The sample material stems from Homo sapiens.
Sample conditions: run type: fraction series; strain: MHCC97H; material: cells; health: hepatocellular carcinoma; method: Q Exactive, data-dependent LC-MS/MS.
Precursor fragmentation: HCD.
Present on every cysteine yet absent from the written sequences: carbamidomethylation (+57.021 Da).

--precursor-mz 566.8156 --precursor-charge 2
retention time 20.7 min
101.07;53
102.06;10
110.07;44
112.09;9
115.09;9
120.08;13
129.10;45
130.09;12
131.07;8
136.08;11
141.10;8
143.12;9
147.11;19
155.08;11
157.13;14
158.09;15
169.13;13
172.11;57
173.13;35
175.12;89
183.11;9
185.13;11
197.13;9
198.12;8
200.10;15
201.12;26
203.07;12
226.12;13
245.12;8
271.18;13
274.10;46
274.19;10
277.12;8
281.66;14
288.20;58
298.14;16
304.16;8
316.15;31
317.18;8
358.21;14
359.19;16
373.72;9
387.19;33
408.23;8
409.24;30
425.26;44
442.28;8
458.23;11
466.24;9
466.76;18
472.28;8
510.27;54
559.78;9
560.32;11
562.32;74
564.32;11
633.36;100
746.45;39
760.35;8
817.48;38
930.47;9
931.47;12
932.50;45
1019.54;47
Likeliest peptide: ISDALAHHLR - 0.99
Modifications: none
Elemental formula: C49H81N17O14
Mass error: +1.5 ppm
Taxon: Homo sapiens
Residues the ladder does not order: none
Labelled peaks:
101.07;53 = unknown
102.06;10 = unknown
110.07;44 = Imm-H
112.09;9 = Imm-R-17
115.09;9 = unknown
120.08;13 = unknown
129.10;45 = unknown
130.09;12 = unknown
131.07;8 = unknown
136.08;11 = unknown
141.10;8 = unknown
143.12;9 = unknown
147.11;19 = unknown
155.08;11 = unknown
157.13;14 = int(AL-28)
158.09;15 = y1-17
169.13;13 = unknown
172.11;57 = unknown
173.13;35 = a2
175.12;89 = y1
183.11;9 = b2-18
185.13;11 = int(AL)
197.13;9 = unknown
198.12;8 = unknown
200.10;15 = unknown
201.12;26 = b2
203.07;12 = int(SD)
226.12;13 = unknown
245.12;8 = unknown
271.18;13 = y2-17
274.10;46 = int(SDA)
274.19;10 = unknown
277.12;8 = unknown
281.66;14 = unknown
288.20;58 = y2
298.14;16 = b3-18
304.16;8 = unknown
316.15;31 = b3
317.18;8 = y5(2+)
358.21;14 = unknown
359.19;16 = a4
373.72;9 = y6(2+)
387.19;33 = b4
408.23;8 = y3-17
409.24;30 = y7(2+)
425.26;44 = y3
442.28;8 = unknown
458.23;11 = unknown
466.24;9 = unknown
466.76;18 = y8(2+)
472.28;8 = unknown
510.27;54 = y9(2+)
559.78;9 = unknown
560.32;11 = unknown
562.32;74 = y4
564.32;11 = unknown
633.36;100 = y5
746.45;39 = y6
760.35;8 = unknown
817.48;38 = y7
930.47;9 = unknown
931.47;12 = unknown
932.50;45 = y8
1019.54;47 = y9